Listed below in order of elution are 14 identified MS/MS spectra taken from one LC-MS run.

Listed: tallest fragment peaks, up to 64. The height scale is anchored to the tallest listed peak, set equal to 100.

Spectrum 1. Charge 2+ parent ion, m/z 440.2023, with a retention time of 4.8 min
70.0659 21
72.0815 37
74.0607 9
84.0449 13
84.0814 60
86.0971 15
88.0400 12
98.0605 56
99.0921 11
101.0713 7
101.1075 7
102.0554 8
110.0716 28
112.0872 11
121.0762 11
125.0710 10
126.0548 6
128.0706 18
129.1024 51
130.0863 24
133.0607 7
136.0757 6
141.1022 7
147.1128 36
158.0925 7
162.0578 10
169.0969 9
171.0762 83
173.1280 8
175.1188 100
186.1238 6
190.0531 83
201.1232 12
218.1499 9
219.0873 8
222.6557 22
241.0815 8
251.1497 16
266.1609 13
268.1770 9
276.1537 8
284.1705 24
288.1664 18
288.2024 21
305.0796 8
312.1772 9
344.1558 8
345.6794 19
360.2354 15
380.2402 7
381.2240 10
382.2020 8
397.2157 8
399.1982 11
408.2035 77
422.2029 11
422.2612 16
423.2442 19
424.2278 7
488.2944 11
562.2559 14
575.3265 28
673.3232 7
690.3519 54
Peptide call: [Acetyl]-M[Oxidation]DSQGRK
Est. probability: 0.99
Matched peaks: immonium Q-NH3 84.0449, immonium K-NH3 84.0814, immonium D 88.0400, immonium Q 101.0713, immonium K 101.1075, immonium R-NH3 112.0872, y1-H2O 129.1024, y1-NH3 130.0863, y1 147.1128, a1 162.0578, b1 190.0531, b2-CH4SO 241.0815, y5^2 288.1664, b2 305.0796, y6^2 345.6794, y3 360.2354, precursor-CH4SO^2 408.2035, y4 488.2944, y5 575.3265, y6-NH3 673.3232, y6 690.3519

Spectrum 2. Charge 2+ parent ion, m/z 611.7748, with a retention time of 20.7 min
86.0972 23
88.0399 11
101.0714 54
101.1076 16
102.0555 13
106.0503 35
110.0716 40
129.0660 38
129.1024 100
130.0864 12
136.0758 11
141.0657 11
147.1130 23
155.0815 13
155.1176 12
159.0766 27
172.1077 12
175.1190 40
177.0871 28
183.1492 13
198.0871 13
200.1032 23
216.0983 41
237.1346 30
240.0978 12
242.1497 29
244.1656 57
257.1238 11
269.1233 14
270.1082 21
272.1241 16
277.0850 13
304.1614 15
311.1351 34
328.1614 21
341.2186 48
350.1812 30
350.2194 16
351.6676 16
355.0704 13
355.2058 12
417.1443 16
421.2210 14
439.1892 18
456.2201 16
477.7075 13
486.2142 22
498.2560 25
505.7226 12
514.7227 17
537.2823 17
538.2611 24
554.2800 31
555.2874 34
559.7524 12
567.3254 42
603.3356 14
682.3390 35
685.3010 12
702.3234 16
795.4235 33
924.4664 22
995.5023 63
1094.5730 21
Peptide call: QAQQVM[Oxidation]EGTGAS
Est. probability: 0.99
Matched peaks: y1-H2O 88.0399, a1 101.0714, immonium E 102.0555, y1 106.0503, y2-H2O 159.0766, a2 172.1077, y2 177.0871, b2 200.1032, y3-H2O 216.0983, b3-NH3 311.1351, b3 328.1614, b4-NH3 439.1892, b4 456.2201, b5-H2O 537.2823, b5-NH3 538.2611, b5 555.2874, b6-NH3 685.3010, b6 702.3234

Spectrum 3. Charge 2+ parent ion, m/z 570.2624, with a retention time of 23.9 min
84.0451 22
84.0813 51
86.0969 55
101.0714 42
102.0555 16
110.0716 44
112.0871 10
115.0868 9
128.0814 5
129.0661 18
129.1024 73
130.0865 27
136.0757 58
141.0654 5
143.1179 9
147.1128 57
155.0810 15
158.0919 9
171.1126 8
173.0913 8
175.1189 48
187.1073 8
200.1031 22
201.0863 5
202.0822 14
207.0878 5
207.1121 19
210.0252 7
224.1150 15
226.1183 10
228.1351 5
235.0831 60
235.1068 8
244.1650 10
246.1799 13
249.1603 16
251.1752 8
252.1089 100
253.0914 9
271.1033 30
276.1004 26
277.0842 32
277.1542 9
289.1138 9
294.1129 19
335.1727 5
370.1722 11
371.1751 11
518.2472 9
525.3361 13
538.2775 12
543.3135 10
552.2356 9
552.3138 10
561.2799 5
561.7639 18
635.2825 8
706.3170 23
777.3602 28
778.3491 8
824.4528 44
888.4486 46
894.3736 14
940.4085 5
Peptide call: AGAYAAC[Carbamidomethyl]QEAK
Est. probability: 0.99
Matched peaks: immonium E-H2O 84.0451, immonium K-NH3 84.0813, a2 101.0714, immonium E 102.0555, b2 129.0661, y1-H2O 129.1024, y1-NH3 130.0865, immonium Y 136.0757, y1 147.1128, b3 200.1031, y5 635.2825, y6 706.3170, y7 777.3602

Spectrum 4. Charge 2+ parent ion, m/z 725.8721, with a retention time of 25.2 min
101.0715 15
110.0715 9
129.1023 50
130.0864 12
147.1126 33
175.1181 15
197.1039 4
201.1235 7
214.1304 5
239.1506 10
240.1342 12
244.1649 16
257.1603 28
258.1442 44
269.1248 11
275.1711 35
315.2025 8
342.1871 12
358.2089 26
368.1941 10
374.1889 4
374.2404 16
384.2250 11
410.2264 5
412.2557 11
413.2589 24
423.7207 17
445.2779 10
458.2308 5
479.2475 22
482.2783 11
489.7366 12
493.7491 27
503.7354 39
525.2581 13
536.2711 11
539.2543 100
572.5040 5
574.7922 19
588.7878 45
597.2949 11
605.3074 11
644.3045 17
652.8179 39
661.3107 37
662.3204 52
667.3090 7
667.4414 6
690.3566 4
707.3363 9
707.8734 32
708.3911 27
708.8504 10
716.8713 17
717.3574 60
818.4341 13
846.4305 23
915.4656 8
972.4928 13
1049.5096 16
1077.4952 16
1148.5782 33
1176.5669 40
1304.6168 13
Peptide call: GRQHGPNVC[Carbamidomethyl]AVQK
Est. probability: 0.99
Matched peaks: immonium Q 101.0715, immonium H 110.0715, y1-H2O 129.1023, y1-NH3 130.0864, y1 147.1126, b2-NH3 197.1039, b2 214.1304, y2-H2O 257.1603, y2-NH3 258.1442, internal GPN 269.1248, y2 275.1711, b3 342.1871, internal GPNV 368.1941, b7^2 374.1889, y3 374.2404, b8^2 423.7207, y4 445.2779, b4 479.2475, b9^2 503.7354, b5 536.2711, b10^2 539.2543, b11^2 588.7878, y5 605.3074, b12-NH3^2 644.3045, b12^2 652.8179, precursor-H2O^2 716.8713, precursor-NH3^2 717.3574, a8 818.4341, b8 846.4305, y8 915.4656, y9 972.4928, a10 1049.5096, b10 1077.4952, a11 1148.5782, b11 1176.5669, b12 1304.6168

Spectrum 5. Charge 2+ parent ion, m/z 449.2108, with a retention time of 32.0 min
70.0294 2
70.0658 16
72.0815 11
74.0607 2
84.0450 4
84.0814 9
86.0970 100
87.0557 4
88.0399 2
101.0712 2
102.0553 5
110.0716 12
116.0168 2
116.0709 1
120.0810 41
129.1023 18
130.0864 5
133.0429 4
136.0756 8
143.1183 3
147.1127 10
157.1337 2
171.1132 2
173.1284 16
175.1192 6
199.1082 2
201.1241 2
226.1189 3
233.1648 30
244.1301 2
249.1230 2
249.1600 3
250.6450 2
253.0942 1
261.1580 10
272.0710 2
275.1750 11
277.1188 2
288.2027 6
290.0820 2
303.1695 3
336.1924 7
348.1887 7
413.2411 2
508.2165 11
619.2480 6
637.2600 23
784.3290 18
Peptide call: LFEC[Carbamidomethyl]SNK
Est. probability: 0.99
Matched peaks: immonium E-H2O 84.0450, immonium K-NH3 84.0814, immonium L/I 86.0970, immonium N 87.0557, immonium E 102.0553, immonium F 120.0810, y1-H2O 129.1023, y1-NH3 130.0864, immonium C(cam) 133.0429, y1 147.1127, a2 233.1648, y2-NH3 244.1301, internal FE-CO 249.1230, b2 261.1580, internal EC[Carbamidomethyl]-H2O 272.0710, internal FE 277.1188, internal EC[Carbamidomethyl] 290.0820, y3 348.1887, y4 508.2165, b5-H2O 619.2480, b5 637.2600, y6 784.3290

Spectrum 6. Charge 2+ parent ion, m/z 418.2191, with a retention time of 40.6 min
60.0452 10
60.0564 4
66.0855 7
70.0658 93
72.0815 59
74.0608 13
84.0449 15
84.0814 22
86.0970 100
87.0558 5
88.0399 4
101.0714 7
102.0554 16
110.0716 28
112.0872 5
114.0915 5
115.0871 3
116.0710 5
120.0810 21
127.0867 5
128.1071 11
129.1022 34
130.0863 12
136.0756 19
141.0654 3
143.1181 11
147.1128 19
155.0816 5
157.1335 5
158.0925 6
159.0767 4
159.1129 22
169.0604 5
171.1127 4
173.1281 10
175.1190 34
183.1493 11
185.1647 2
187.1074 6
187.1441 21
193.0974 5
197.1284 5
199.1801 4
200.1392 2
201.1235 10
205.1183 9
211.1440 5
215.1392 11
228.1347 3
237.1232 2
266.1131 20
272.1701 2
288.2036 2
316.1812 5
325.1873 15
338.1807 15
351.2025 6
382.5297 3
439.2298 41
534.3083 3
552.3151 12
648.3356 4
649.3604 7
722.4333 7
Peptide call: EGPLTYR
Est. probability: 0.98
Matched peaks: immonium P 70.0658, immonium T 74.0608, immonium E-H2O 84.0449, immonium L/I 86.0970, a1 102.0554, immonium R-NH3 112.0872, internal GP-CO 127.0867, immonium Y 136.0756, internal GP 155.0816, y1-NH3 158.0925, a2 159.0767, b2-H2O 169.0604, y1 175.1190, internal PL-CO 183.1493, internal LT-CO 187.1441, internal LT-H2O 197.1284, internal PL 211.1440, internal LT 215.1392, b3-H2O 266.1131, y5-H2O^2 316.1812, y5^2 325.1873, y2 338.1807, y3 439.2298, y4-H2O 534.3083, y4 552.3151, y5 649.3604

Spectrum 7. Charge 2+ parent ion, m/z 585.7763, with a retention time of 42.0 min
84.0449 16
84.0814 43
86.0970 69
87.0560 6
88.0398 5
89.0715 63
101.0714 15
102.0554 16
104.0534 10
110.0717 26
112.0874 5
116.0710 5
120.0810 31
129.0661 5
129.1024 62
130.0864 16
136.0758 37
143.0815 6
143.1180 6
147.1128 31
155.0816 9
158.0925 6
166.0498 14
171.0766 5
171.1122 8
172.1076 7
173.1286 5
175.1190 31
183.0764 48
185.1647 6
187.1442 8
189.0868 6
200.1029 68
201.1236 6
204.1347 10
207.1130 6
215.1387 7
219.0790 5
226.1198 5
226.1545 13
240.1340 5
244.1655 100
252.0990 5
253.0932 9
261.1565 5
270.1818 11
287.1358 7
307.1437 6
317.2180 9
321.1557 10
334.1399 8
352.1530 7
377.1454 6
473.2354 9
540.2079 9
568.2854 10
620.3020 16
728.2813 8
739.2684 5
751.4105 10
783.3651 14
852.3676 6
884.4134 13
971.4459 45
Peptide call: AQSTYFNDPK
Est. probability: 0.99
Matched peaks: immonium Q-NH3 84.0449, immonium K-NH3 84.0814, immonium N 87.0560, immonium D 88.0398, immonium Q 101.0714, immonium F 120.0810, y1-H2O 129.1024, y1-NH3 130.0864, immonium Y 136.0758, y1 147.1128, internal ST-H2O 171.0766, a2 172.1076, b2-NH3 183.0764, internal ST 189.0868, b2 200.1029, y2-H2O 226.1545, y2 244.1655, b3 287.1358, internal STY-H2O 334.1399, internal STY 352.1530, internal FND 377.1454, y4 473.2354, internal YFND 540.2079, y5 620.3020, y6 783.3651, y7 884.4134, y8 971.4459

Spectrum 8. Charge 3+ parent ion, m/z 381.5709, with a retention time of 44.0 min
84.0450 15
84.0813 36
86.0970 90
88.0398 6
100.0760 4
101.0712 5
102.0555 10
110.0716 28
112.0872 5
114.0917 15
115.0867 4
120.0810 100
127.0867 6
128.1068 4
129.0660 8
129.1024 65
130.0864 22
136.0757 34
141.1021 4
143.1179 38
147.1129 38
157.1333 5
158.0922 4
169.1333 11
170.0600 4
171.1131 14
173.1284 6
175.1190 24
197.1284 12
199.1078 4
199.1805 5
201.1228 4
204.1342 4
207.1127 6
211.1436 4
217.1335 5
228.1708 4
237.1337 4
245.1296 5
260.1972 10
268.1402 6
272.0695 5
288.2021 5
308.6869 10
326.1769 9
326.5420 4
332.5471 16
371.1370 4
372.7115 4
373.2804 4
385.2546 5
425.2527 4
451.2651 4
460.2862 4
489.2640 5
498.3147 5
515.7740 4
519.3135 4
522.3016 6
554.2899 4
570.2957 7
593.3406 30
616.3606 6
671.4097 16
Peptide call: FPVKPADLKK
Est. probability: 0.90
Matched peaks: immonium K-NH3 84.0813, immonium L/I 86.0970, immonium D 88.0398, immonium F 120.0810, y1-H2O 129.1024, y1-NH3 130.0864, y1 147.1129, a2 217.1335, b2 245.1296, y9^3 332.5471, y9^2 498.3147, y6 671.4097

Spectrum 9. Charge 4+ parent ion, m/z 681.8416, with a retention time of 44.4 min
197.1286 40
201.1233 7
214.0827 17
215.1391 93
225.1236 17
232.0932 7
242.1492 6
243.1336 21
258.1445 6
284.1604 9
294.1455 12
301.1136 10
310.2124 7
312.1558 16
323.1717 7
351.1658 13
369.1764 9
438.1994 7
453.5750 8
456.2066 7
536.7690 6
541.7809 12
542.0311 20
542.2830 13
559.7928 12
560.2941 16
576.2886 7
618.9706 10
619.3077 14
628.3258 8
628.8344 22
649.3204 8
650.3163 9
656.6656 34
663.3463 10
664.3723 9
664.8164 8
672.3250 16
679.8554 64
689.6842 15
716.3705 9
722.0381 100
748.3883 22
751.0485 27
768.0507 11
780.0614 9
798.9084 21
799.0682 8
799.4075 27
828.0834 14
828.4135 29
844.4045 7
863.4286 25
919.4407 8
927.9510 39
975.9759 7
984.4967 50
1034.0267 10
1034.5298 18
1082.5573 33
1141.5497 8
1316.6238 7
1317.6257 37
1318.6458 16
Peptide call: ELSGSSPVLEETHPAHQQGASRPGPR
Est. probability: 0.90
Matched peaks: internal PV 197.1286, internal LS 201.1233, internal SGS-H2O 214.0827, a2 215.1391, b2-H2O 225.1236, internal SGS 232.0932, b2 243.1336, internal LSG 258.1445, internal SPV 284.1604, internal PVL 310.2124, b3-H2O 312.1558, b4-H2O 369.1764, y13^3 453.5750, b5-H2O 456.2066, y17^3 618.9706, y17^3 isotope 619.3077, y18^3 656.6656, y13^2 679.8554, y19^3 689.6842, y20^3 722.0381, y14^2 748.3883, y21^3 751.0485, y22^3 780.0614, y15^2 798.9084, y23^3 799.0682, y15^2 isotope 799.4075, y24^3 828.0834, y24^3 isotope 828.4135, y16^2 863.4286, y17-NH3^2 919.4407, y17^2 927.9510, y18-NH3^2 975.9759, y18^2 984.4967, y19^2 1034.0267, y19^2 isotope 1034.5298, y20^2 1082.5573, b22-NH3^2 1141.5497

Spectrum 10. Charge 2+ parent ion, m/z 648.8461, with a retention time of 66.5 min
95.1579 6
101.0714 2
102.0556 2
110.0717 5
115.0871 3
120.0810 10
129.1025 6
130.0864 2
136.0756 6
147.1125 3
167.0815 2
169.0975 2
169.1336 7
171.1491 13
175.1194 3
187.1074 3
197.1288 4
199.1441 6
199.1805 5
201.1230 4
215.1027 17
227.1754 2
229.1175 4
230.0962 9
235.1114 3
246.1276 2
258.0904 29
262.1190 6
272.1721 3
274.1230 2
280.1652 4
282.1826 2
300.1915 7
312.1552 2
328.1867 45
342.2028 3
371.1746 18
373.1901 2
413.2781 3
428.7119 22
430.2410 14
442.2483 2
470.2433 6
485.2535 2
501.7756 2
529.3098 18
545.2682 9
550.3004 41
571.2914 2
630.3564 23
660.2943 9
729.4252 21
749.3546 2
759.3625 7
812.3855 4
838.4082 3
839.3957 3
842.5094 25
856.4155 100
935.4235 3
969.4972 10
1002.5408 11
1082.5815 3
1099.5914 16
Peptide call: VDILPVDDGTPR
Est. probability: 0.99
Matched peaks: internal PV-CO 169.1336, y1 175.1194, a2 187.1074, internal PV 197.1288, internal IL-CO 199.1805, internal DI-CO 201.1230, b2 215.1027, internal IL 227.1754, internal DI 229.1175, y2 272.1721, a3 300.1915, internal PVD 312.1552, b3 328.1867, internal DIL 342.2028, y8^2 428.7119, y4 430.2410, y9^2 485.2535, y5 545.2682, y6 660.2943, y7 759.3625, y8-H2O 838.4082, y8-NH3 839.3957, y8 856.4155, y9 969.4972, y10 1082.5815
Probable second peptide in the scan: VVPC[Carbamidomethyl]LVTPVTGR, charge 2, m/z 649.37; its peaks: b2 199.1441, y5 529.3098, y6 630.3564, y7 729.4252, y8 842.5094, y9 1002.5408, y10 1099.5914

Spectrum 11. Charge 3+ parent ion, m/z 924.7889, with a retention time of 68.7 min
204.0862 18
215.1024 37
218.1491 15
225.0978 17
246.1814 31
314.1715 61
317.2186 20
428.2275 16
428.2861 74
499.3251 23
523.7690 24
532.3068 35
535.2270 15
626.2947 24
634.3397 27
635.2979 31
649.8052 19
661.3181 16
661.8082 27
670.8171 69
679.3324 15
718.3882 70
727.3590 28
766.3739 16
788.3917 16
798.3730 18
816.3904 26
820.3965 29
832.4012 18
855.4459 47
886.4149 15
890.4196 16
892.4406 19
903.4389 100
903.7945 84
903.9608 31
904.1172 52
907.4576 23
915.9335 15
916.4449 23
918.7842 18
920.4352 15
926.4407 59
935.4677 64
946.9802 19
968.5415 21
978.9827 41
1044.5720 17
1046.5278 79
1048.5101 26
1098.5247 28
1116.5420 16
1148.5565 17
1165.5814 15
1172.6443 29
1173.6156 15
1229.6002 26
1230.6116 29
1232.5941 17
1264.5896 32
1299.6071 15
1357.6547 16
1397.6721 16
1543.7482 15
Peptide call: VDVYTTHSPAGTSVQNM[Oxidation]LHWSQAVK
Est. probability: 0.99
Matched peaks: b2 215.1024, internal HS 225.0978, y2 246.1814, b3 314.1715, y3 317.2186, y7^2 428.2275, y5 532.3068, b13-H2O^2 649.8052, b6-H2O 661.3181, y11-NH3^2 670.8171, b6 679.3324, y6 718.3882, a7 788.3917, b7-H2O 798.3730, b7 816.3904, b16-H2O^2 820.3965, y7 855.4459, precursor-H2O^3 918.7842, y17^2 935.4677, y18-CH4SO^2 946.9802, y8 968.5415, y18^2 978.9827, y21^2 1148.5565, y11 1357.6547, b14-H2O 1397.6721, b15 1543.7482

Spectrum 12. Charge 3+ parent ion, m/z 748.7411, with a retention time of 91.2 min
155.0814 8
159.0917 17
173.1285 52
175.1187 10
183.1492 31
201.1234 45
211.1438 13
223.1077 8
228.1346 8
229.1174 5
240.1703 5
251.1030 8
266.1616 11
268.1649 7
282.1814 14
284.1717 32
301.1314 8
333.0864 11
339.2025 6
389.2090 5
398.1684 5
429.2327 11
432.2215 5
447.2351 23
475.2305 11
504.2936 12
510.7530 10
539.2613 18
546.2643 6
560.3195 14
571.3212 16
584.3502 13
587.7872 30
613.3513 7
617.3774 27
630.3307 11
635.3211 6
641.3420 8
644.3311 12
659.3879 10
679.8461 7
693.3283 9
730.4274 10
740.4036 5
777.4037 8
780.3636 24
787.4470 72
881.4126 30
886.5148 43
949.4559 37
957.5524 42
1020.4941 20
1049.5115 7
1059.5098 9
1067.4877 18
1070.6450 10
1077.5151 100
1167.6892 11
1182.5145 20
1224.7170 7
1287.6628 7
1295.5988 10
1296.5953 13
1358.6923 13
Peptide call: RVTFLC[Carbamidomethyl]GDAGPLAVGAVIYHK
Est. probability: 0.99
Matched peaks: internal GP 155.0814, internal PL-CO 183.1492, internal PL 211.1438, internal AVG 228.1346, y2-H2O 266.1616, internal GPL 268.1649, internal PLA 282.1814, y2 284.1717, internal YH 301.1314, internal C[Carbamidomethyl]GD 333.0864, internal AGPL 339.2025, b6^2 389.2090, y3 447.2351, b8^2 475.2305, b4 504.2936, b9^2 510.7530, b10^2 539.2613, y4 560.3195, y11^2 584.3502, b11^2 587.7872, b5 617.3774, b12-H2O^2 635.3211, b12^2 644.3311, y5 659.3879, b13^2 679.8461, y6 730.4274, b6 777.4037, y7 787.4470, y8 886.5148, b8 949.4559, y9 957.5524, b9 1020.4941, b10-H2O 1059.5098, y10 1070.6450, b10 1077.5151, y11 1167.6892, y12 1224.7170, b12 1287.6628, b13 1358.6923
Probable second peptide in the scan: SILDWTSFNQER, charge 2, m/z 748.37; its peaks: y1 175.1187, b2 201.1234, b4 429.2327, y3 432.2215, y4 546.2643, y5 693.3283, y6 780.3636, y7 881.4126, y8 1067.4877, y9 1182.5145, y10 1295.5988

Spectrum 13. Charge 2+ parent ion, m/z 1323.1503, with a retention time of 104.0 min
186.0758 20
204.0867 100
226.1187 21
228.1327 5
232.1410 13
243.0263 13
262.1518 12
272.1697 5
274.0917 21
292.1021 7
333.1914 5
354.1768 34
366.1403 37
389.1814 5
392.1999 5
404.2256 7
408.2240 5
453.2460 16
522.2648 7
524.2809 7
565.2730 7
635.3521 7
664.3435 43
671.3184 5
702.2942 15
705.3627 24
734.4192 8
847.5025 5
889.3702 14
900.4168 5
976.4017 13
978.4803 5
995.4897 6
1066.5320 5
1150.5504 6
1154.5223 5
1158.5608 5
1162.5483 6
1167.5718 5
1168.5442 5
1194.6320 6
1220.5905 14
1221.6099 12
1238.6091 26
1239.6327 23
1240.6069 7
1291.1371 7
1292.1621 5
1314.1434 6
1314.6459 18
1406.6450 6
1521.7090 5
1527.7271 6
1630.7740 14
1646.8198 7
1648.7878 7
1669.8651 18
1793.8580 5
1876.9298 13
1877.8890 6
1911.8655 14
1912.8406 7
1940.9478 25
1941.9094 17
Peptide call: IYSHDGTDSPPDADEVVIVLNNFK
Est. probability: 0.90
Matched peaks: y3 408.2240, y4 522.2648, y5 635.3521, y6 734.4192, y7 847.5025, b8 889.3702, b9 976.4017, y18-NH3^2 978.4803, precursor-H2O^2 1314.1434, precursor-H2O^2 isotope 1314.6459, y15 1669.8651, b18 1911.8655

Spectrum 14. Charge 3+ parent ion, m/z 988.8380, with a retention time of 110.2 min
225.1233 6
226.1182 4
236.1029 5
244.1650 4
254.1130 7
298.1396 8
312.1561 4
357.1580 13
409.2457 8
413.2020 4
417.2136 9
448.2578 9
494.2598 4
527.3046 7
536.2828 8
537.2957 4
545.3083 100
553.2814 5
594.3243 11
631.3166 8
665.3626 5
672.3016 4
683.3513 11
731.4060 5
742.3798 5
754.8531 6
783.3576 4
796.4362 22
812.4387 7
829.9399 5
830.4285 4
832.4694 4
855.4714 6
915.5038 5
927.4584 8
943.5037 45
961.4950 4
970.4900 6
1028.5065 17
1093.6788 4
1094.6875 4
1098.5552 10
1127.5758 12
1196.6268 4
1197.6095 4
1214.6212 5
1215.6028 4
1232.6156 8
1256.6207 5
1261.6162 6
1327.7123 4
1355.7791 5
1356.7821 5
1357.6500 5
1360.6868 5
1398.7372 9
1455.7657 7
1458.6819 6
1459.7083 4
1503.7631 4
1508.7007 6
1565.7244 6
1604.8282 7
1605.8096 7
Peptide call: RAEISNAIDQYVTGTIGEDEDLIKWK
Est. probability: 0.90
Matched peaks: b11^2 631.3166, b7 742.3798, b8 855.4714, b9 970.4900, b10 1098.5552, y10-H2O 1214.6212, y10-NH3 1215.6028, y10 1232.6156, b11 1261.6162, y11-H2O 1327.7123, b12 1360.6868, y13 1503.7631, y14 1604.8282
Probable second peptide in the scan: HGDLLFLFPSSLAGPSSEM[Oxidation]ETSVPPGFK, charge 3, m/z 988.50; its peaks: y4 448.2578, b5 536.2828, y5 545.3083, b6 683.3513, y7 731.4060, b7 796.4362, b8 943.5037, y9 961.4950, b13 1398.7372, b14 1455.7657, y14 1508.7007, y15 1565.7244

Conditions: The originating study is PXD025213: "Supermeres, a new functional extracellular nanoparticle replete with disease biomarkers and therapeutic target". Biological source: Homo sapiens. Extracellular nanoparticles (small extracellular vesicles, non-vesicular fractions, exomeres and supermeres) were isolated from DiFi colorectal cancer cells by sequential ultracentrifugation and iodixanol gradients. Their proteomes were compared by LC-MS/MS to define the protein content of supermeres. Ultracentrifugation and iodixanol gradient isolation, RIPA lysis, SDS-PAGE gel run-in, in-gel trypsin digestion, C18 nanoLC 180 min gradient, Q Exactive Plus data-dependent MS/MS. Enzyme: trypsin. Instrument: Q Exactive Plus; fragmentation: HCD.